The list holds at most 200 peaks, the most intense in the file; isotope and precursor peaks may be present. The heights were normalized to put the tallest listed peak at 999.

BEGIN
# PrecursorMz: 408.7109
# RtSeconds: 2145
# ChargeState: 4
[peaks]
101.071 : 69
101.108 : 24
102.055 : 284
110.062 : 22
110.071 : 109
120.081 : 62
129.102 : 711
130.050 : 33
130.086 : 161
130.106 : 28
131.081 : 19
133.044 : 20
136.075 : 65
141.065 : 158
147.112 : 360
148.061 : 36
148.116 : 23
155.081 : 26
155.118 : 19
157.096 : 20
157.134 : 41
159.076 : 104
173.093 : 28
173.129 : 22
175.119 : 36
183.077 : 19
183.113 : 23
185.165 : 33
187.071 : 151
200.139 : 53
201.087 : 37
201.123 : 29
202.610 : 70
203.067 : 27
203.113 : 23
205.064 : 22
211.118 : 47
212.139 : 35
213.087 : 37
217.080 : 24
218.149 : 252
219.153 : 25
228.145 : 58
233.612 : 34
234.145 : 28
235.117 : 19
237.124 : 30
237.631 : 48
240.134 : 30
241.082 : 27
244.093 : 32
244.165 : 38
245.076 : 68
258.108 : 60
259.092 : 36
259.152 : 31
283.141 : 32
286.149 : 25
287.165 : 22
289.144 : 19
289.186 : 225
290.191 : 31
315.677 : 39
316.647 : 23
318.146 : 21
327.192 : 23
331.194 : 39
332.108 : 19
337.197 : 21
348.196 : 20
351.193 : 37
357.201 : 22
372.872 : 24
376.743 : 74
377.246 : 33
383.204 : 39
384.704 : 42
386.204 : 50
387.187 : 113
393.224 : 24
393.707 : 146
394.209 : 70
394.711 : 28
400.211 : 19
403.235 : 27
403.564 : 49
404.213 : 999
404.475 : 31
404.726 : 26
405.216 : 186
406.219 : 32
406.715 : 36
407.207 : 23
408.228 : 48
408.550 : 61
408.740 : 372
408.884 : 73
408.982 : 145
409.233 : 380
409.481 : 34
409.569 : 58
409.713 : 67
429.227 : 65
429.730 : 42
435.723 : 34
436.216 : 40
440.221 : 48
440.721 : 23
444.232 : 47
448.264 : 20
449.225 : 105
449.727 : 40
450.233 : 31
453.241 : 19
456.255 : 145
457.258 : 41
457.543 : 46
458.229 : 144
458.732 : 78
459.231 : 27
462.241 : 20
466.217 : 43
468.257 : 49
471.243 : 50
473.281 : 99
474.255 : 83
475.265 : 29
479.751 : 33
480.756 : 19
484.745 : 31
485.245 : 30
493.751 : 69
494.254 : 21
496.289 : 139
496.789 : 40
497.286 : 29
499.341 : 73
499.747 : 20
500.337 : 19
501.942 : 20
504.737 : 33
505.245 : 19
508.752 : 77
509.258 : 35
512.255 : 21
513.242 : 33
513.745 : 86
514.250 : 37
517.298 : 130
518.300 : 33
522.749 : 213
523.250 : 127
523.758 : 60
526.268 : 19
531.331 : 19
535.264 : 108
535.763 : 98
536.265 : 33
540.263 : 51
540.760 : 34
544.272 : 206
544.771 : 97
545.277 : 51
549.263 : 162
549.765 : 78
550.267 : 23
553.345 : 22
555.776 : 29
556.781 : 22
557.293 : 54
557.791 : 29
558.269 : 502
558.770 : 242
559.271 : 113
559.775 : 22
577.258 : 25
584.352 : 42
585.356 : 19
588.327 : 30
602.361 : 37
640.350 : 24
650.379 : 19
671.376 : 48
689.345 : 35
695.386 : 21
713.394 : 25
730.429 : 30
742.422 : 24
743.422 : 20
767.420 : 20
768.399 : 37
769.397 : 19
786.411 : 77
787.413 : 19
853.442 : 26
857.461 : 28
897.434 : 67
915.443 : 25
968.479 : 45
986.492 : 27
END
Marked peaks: 147.112 y1+ +K; 218.149 y2+ +A; 289.186 y3+ +A; 404.213 y4+ +N(deam); 202.610 y4++; 517.298 y5+ +I; 259.152 y5++; 228.145 b2+ +AR; 456.255 b4+ +LD; 584.352 b5+ +K; 671.376 b6+ +S; 786.411 b7+ +D; 393.707 b7++; 915.443 b8+ +E; 458.229 b8++; 522.749 b9++ +E; 558.269 b10++ +A; 129.102 y1-H2O+; 130.086 y1-NH3+; 200.139 y2-H2O+; 201.123 y2-NH3+; 386.204 y4-H2O+; 387.187 y4-NH3+; 211.118 b2-NH3+; 327.192 b6-H2O++; 768.399 b7-H2O+; 384.704 b7-H2O++; 897.434 b8-H2O+; 449.225 b8-H2O++; 513.745 b9-H2O++; 549.263 b10-H2O++; 159.076 int. N(deam)A-CO; 173.093 int. EA-CO; 183.077 int. EA-H2O; 187.071 int. N(deam)A; 201.087 int. EA; 203.067 int. SD; 217.080 int. DE-CO; 241.082 int. EE-H2O; 245.076 int. DE; 258.108 int. N(deam)AA; 259.092 int. EE; 332.108 int. SDE; 101.108 immonium K; 102.055 immonium E; 130.106 y1-H2O+ 13C; 148.116 y1+ 13C; 203.113 y4++ 13C; 219.153 y2+ 13C; 290.191 y3+ 13C; 394.209 b7++ 13C; 394.711 b7++ 13C2; 405.216 y4+ 13C; 406.219 y4+ 13C2; 449.727 b8-H2O++ 13C; 450.233 b8-H2O++ 13C2; 457.258 b4+ 13C; 458.732 b8++ 13C; 459.231 b8++ 13C2; 514.250 b9-H2O++ 13C; 518.300 y5+ 13C; 523.250 b9++ 13C; 549.765 b10-H2O++ 13C; 550.267 b10-H2O++ 13C2; 558.770 b10++ 13C; 559.271 b10++ 13C2; 559.775 b10++ 13C3; 585.356 b5+ 13C; 769.397 b7-H2O+ 13C; 787.413 b7+ 13C
Rank 1: ARLDKSDEEAIN(deam)AAK
Match confidence: 0.99
Monoisotopic mass: 1630.8162 Da; Share of listed intensity explained: 55%; Bond coverage: 12 of 14; Precursor neutral mass: 1630.814 Da

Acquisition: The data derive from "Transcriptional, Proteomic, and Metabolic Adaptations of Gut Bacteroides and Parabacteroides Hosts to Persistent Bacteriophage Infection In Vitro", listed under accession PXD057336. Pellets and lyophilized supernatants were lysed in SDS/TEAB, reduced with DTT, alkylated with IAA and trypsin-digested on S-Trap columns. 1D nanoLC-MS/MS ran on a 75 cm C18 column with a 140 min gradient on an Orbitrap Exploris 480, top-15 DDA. The proteins underwent trypsin digestion. Tandem mass spectra were obtained on Orbitrap Exploris 480 by means of HCD fragmentation.